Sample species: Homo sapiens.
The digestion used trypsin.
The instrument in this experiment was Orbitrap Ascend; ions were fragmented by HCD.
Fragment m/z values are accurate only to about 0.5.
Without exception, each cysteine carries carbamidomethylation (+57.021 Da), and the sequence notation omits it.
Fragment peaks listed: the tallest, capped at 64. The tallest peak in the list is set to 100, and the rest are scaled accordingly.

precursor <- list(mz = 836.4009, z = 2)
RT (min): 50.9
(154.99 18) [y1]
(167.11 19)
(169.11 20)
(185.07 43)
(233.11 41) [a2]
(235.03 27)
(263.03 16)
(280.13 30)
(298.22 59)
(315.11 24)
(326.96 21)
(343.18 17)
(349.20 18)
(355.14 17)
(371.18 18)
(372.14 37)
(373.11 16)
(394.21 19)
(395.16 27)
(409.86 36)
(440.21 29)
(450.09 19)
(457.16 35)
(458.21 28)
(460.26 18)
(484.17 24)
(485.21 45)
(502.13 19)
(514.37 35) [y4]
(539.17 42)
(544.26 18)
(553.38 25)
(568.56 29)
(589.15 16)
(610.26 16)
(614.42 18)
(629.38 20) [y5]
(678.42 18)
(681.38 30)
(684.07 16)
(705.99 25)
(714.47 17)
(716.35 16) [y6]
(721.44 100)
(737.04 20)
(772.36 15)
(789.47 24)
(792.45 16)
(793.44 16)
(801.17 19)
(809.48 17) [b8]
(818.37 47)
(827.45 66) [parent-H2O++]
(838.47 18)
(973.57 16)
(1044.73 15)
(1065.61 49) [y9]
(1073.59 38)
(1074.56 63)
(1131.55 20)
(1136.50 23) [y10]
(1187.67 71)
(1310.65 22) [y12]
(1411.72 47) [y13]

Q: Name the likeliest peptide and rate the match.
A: {"FITSSASDFSDPVYK[+8.0142]": 0.99}

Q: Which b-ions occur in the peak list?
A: b8.

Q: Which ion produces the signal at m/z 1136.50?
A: The ion observed at m/z 1136.50 is y10. It represents the last 10 residues (ASDFSDPVYK), charge 1+.